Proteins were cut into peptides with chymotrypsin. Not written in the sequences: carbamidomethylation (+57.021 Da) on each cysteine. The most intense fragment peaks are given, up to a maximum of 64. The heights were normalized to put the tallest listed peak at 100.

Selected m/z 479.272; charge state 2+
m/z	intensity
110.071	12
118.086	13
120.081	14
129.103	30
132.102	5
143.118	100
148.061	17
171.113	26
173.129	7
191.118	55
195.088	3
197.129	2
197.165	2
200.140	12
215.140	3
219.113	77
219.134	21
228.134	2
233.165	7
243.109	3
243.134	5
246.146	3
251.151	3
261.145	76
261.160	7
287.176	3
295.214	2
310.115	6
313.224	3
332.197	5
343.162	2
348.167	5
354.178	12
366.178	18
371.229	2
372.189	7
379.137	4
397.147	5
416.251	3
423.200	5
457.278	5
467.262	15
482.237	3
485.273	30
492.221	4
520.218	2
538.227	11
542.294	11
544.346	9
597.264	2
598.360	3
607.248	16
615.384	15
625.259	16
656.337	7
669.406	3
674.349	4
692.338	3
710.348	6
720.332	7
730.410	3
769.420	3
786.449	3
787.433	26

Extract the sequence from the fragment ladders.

The precursor ion at m/z 479.272 carries charge 2+, so its neutral mass is 956.529 Da.

Here is the y series, read from the C-terminus and starting from water plus a proton (19.018):
y1 132.102: +113.084 = L/I
y2 246.146: +114.044 = N
y4 416.251: +170.105 = a gap, perhaps A + V, or G + L/I
y5 544.346: +128.095 = K
y6 615.384: +71.038 = A
y7 730.410: +115.026 = D
y8 787.433: +57.023 = G
Interval from the last y ion to the full peptide (MH+): 170.10 = a gap, perhaps A + V, or G + L/I

b ions, from the N-terminus, starting at a proton (1.007):
b2 171.113: +170.106 = a gap, perhaps A + V, or G + L/I
b3 228.134: +57.021 = G
b4 343.162: +115.028 = D
b6 542.294: +199.132 = a gap, perhaps A + K

Reading, N- to C-terminus: [gap 170.106]GDAK[gap 170.105]NL (unresolved stretches are given as masses). L stands for leucine or isoleucine, which have the same mass.

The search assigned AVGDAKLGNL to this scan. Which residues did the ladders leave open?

170.106: AV, 170.106 by calculation
170.105: LG, 170.106 by calculation
Whole peptide: calculated 956.529 Da, measured 956.529.

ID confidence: almost certain
Fragment annotation: y1 +L at 132.102, y2 +N at 246.146, y4 +LG at 416.251, y5 +K at 544.346, y6 +A at 615.384, y7 +D at 730.410, y8 +G at 787.433, b2 +AV at 171.113, b3 +G at 228.134, b4 +D at 343.162, b6 +AK at 542.294, y6-17 at 598.360, y8-18 at 769.420, a2 at 143.118, a3 at 200.140, internal AKL at 313.224, internal GDAK at 372.189